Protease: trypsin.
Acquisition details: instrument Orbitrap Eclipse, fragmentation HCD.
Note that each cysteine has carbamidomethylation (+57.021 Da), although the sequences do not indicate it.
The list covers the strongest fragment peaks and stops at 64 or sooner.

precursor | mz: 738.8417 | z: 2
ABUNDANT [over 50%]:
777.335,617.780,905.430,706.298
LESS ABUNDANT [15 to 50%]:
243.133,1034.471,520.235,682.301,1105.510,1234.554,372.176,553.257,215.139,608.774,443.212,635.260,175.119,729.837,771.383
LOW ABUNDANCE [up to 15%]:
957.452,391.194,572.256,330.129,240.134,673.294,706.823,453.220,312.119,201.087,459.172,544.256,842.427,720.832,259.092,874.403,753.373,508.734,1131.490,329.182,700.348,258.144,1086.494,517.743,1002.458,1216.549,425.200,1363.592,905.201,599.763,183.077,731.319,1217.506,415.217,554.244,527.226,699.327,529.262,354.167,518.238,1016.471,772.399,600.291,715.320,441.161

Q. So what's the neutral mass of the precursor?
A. Neutral mass = 2 × (m/z − 1.00728) = 1475.669 Da.

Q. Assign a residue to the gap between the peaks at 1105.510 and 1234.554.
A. The two peaks differ by 129.044; this matches glutamate (E), residue mass 129.043.

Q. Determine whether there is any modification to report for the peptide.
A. The answer is no.

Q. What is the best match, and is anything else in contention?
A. LEEAEKAADESER (99%)

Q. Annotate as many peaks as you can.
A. 175.119 [y1], 183.077 [internal EA-H2O], 201.087 [internal EA], 215.139 [a2], 240.134 [internal EK-H2O], 243.133 [b2], 258.144 [internal EK], 259.092 [internal EE], 312.119 [internal EEA-H2O], 329.182 [internal AEK], 330.129 [internal EEA], 354.167 [b3-H2O], 372.176 [b3], 391.194 [y3], 415.217 [a4], 425.200 [b4-H2O], 443.212 [b4], 453.220 [y8++], 459.172 [internal EEAE], 508.734 [y9-H2O++], 517.743 [y9++], 520.235 [y4], 544.256 [y10-H2O++], 553.257 [y10++], 554.244 [b5-H2O], 572.256 [b5], 608.774 [y11-H2O++], 617.780 [y11++], 635.260 [y5], 673.294 [y12-H2O++], 682.301 [y12++], 700.348 [b6], 706.298 [y6], 729.837 [precursor-H2O++], 753.373 [b7-H2O], 771.383 [b7], 777.335 [y7], 842.427 [b8], 905.430 [y8], 957.452 [b9], 1016.471 [y9-H2O], 1034.471 [y9], 1086.494 [b10], 1105.510 [y10], 1216.549 [y11-H2O], 1234.554 [y11], 1363.592 [y12]

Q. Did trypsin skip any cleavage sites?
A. Count: 1. Location: after K6.